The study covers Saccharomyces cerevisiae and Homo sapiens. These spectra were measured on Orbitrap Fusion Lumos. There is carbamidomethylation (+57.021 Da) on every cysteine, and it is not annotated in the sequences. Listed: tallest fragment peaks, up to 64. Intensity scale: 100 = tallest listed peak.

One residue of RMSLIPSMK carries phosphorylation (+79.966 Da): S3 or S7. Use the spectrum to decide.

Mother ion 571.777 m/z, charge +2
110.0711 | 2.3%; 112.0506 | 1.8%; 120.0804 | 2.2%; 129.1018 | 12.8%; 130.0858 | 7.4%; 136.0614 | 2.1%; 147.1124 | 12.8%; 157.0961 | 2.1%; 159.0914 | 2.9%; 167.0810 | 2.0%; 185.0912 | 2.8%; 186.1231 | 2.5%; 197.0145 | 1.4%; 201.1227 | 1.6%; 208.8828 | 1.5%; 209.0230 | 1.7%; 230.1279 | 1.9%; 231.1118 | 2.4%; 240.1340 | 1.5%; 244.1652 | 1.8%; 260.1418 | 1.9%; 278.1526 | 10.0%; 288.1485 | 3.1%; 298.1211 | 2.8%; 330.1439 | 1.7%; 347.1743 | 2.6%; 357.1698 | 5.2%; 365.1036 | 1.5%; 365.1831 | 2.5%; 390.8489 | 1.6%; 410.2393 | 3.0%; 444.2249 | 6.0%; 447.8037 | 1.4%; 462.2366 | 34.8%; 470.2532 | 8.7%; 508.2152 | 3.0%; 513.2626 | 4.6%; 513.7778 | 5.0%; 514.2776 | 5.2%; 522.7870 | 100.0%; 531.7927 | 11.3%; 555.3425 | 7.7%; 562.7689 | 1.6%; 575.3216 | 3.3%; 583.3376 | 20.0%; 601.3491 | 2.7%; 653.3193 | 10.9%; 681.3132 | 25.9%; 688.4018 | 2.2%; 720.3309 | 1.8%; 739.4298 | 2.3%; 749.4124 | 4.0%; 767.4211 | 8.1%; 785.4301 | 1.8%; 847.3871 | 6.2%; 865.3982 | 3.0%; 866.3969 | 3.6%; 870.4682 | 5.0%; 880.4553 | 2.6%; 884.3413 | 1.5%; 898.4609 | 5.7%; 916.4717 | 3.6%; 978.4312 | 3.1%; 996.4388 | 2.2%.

Site = S3; peptide = RMS(ph)LIPSMK. The modification must be on S3, not on S7, to fit y4 at 462.2366, y5 at 575.3216 and b5 at 681.3132.

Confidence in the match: 0.99
Assigned peaks: 147.1124 y1, 278.1526 y2, 365.1831 y3, 462.2366 y4, 575.3216 y5, 688.4018 y6, 288.1485 b2, 681.3132 b5, 865.3982 b7, 996.4388 b8, 129.1018 y1-H2O, 130.0858 y1-NH3, 260.1418 y2-H2O, 347.1743 y3-H2O, 444.2249 y4-H2O, 357.1698 b3-H3PO4, 470.2532 b4-H3PO4, 583.3376 b5-H3PO4, 767.4211 b7-H3PO4, 847.3871 b7-H2O, 898.4609 b8-H3PO4, 978.4312 b8-H2O, 653.3193 a5, 522.7870 parent-H3PO4²⁺, 562.7689 parent-H2O²⁺, 157.0961 int. PS-CO, 167.0810 int. PS-H2O, 185.0912 int. PS